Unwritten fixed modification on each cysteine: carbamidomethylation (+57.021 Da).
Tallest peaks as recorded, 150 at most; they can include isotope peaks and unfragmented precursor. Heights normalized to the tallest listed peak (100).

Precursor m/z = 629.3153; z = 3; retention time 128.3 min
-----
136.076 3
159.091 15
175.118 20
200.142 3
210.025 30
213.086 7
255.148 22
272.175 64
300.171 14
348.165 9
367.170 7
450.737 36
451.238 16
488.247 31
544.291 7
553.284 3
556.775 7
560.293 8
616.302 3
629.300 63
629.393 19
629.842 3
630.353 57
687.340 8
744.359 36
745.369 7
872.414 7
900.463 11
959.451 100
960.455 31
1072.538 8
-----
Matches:
* TQHFFLPDPDKTFHR: 90%
Mods: none
Molecular formula: C88H124N24O23
Monoisotopic mass: 1884.9271 Da
Matched intensity: 17%
Source protein: Peptidase (ydcP, Q88H64)
Precursor neutral mass: 1884.924 Da
Peak annotations: y1 at 175.118, b2-NH3 at 213.086, b3 at 367.170, y7²⁺ at 450.737, y7²⁺ iso1 at 451.238, y9²⁺ at 556.775, y4 at 560.293, y7 at 900.463

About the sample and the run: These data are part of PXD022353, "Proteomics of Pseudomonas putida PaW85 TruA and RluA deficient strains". The sample derives from Pseudomonas putida KT2440. Experimental condition: strain: PaW85 (KT2440 isogenic); material: whole cells; genotype: wild type; medium: M9 glucose + casamino acids; time: mid-log phase. The protease here was trypsin. Mass spectrometer: LTQ Orbitrap XL.